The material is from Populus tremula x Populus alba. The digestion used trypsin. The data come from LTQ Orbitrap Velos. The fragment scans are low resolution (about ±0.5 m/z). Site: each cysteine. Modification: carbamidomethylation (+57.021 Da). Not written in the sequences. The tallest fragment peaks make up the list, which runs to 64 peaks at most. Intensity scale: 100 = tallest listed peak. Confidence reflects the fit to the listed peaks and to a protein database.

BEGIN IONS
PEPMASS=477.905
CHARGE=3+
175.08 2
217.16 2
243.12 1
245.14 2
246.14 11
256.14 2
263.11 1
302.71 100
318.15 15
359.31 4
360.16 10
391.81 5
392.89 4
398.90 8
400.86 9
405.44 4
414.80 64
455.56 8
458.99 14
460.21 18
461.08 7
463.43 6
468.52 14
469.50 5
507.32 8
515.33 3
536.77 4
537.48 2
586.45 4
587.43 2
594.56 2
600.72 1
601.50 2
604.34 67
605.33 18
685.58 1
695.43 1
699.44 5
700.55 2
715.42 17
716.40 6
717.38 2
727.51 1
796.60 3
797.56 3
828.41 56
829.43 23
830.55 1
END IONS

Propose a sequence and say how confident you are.
GHDYELLPFGAGR (prob. 0.99)

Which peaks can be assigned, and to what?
{"y4": 360.16, "y5": 507.32, "y6": 604.34, "y6(2+)": 302.71, "y7(2+)": 359.31, "y12(3+)": 458.99, "b6": 715.42, "b7": 828.41, "b7(2+)": 414.80, "b8(2+)": 463.43, "b9(2+)": 536.77, "y6+i": 605.33, "b6+i": 716.40, "b7+i": 829.43}

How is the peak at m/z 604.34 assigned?
The ion y6 accounts for m/z 604.34: the last 6 residues (PFGAGR), charge 1+.

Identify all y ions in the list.
y4, y5, y6, y7 and y12.